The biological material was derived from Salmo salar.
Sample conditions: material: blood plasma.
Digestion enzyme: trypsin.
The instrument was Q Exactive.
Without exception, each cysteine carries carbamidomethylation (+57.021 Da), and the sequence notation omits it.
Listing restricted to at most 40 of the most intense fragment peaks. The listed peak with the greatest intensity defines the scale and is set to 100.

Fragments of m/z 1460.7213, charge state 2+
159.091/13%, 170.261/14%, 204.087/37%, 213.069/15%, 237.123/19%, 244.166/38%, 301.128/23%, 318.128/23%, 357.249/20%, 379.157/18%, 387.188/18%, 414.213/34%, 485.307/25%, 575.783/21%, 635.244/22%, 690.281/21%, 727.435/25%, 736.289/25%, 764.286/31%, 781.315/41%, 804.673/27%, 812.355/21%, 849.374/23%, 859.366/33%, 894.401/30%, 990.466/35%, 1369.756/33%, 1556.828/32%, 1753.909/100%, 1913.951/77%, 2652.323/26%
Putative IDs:
  TDTYNWLLCPTGEALTEEVELQLPK: 0.90
Formula: C130H202N30O44S
Error: +2.3 ppm
Explained intensity: 56%
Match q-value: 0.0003
Peak labels:
y2: 244.166
y3: 357.249
y4: 485.307
y6: 727.435
y12: 1369.756
y16: 1753.909
y17: 1913.951
b3: 318.128
b6: 781.315
b7: 894.401
b6-NH3: 764.286
internal-NW: 301.128
internal-NWL: 414.213
imm W: 159.091